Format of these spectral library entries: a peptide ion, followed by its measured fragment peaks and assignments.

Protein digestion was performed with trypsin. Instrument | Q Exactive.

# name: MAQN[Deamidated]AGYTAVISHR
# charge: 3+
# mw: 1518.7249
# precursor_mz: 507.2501
110.072, 408 imm H
112.087, 140 imm R-NH3
120.081, 1381
127.087, 158
129.102, 206
130.069, 2157
136.076, 3201 imm Y
141.066, 188
143.118, 286
145.098, 291 internal TA-CO
155.082, 180 internal TA-H2O
158.064, 474
158.093, 173 y1-NH3
159.077, 723 internal N[Deamidated]A-CO
166.050, 184
173.093, 322 internal TA
175.090, 3193 a2
175.119, 2805 y1
183.077, 594
185.165, 285
187.072, 593 internal N[Deamidated]A
191.119, 237
193.097, 622 internal GY-CO
199.181, 184
199.638, 343
200.102, 591 internal AQ
203.085, 1312 b2
221.093, 290 internal GY
225.099, 563 internal SH
226.083, 337
227.067, 167
244.093, 963 internal QN[Deamidated]
247.108, 154 internal YT-H2O
252.098, 335
252.146, 275
256.652, 221 y4²⁺
265.119, 158 internal YT
269.126, 147
270.110, 145
272.161, 148 internal TAV
295.152, 496 y2-NH3
297.120, 370
298.104, 446
304.130, 750 internal GYT-H2O
306.186, 397 y5²⁺
309.119, 149
310.104, 227
312.179, 1074 y2
322.141, 372 internal GYT
327.131, 465
331.144, 435 b3
339.180, 390
341.704, 155 y6²⁺
355.126, 1724
364.173, 151
375.167, 515
379.162, 663
381.216, 238
382.183, 654 y3-NH3
392.228, 416 y7²⁺
393.177, 197 internal AGYT
398.171, 137
399.210, 6348 y3
464.216, 152
472.185, 216
473.763, 143 y8²⁺
489.211, 151 a5
490.194, 1395
495.269, 543 y4-NH3
502.271, 161 y9²⁺
512.295, 10000 y4
517.208, 200 b5
518.190, 223
561.230, 268
574.229, 415 b6
594.337, 436 y5-NH3
600.245, 181
601.228, 1245
611.363, 8159 y5
618.252, 298
619.238, 253
641.818, 258
644.270, 161
665.376, 189 y6-NH3
668.363, 447
672.266, 584
682.401, 8281 y6
689.291, 323
766.423, 277 y7-NH3
779.394, 597
783.449, 9414 y7
820.328, 193 b8-H2O
867.458, 263
946.511, 1445 y8
985.520, 745 y9-H2O
987.502, 156
1003.533, 4614 y9
1074.576, 1321 y10
1189.597, 2915 y11
1299.644, 3662 y12-H2O
Estimated confidence: 99%